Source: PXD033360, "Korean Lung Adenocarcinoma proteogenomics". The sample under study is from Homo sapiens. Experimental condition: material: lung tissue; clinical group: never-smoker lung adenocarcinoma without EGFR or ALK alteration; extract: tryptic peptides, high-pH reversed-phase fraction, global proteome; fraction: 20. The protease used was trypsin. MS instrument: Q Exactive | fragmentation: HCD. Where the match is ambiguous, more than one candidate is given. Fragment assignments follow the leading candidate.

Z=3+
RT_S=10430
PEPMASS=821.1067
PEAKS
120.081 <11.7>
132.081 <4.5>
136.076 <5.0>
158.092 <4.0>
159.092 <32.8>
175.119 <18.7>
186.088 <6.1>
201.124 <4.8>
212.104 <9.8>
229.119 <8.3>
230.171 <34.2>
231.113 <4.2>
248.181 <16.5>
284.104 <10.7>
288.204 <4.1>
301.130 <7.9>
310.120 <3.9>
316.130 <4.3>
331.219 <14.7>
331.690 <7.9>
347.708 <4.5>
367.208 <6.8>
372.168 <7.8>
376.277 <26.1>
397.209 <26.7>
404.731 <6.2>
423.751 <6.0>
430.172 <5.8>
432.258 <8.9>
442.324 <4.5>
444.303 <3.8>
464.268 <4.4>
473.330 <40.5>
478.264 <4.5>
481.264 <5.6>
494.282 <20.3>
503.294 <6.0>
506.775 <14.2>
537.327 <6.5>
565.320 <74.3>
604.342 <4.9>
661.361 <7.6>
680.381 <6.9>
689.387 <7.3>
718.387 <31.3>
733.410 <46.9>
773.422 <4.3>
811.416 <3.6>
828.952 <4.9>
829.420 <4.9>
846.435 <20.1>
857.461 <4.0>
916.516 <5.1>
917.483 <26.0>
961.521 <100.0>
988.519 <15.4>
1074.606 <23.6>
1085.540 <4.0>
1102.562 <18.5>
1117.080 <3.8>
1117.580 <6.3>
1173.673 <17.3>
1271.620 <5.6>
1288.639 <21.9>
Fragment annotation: 175.12 is y1, 288.20 is y2, 432.26 is y4, 503.29 is y5, 604.34 is y6, 661.36 is y7, 718.39 is y8, 917.48 is y10, 988.52 is y11, 1102.56 is y12, 1288.64 is y13, 331.22 is b1, 494.28 is b2, 565.32 is b3, 733.41 is b5, 961.52 is b7, 1074.61 is b8, 1173.67 is b9, 158.09 is y1-NH3, 829.42 is y9-NH3, 1085.54 is y12-NH3, 1271.62 is y13-NH3, 537.33 is a3, 186.09 is internal NA, 201.12 is internal SL, 229.12 is internal LD, 301.13 is internal WN, 372.17 is internal WNA, 397.21 is internal PALD, 136.08 is Y immonium, 159.09 is W immonium, 230.17 is cleaved tag
Proposed sequence: [TMT6plex]-TYAPALDLVWNAAQGGTAGSLR, probability 0.99
Monoisotopic mass: 2460.2964 Da
Error: +0.8 ppm
Intensity explained: 69%
Source protein: Ubiquitin carboxyl-terminal hydrolase 40 (USP40, Q9NVE5)
Protein positions: 1082-1103
Precursor neutral mass: 2460.298 Da
Residues whose order the peaks leave open: P4-A5, L6-D7, A13-Q14, G19-S20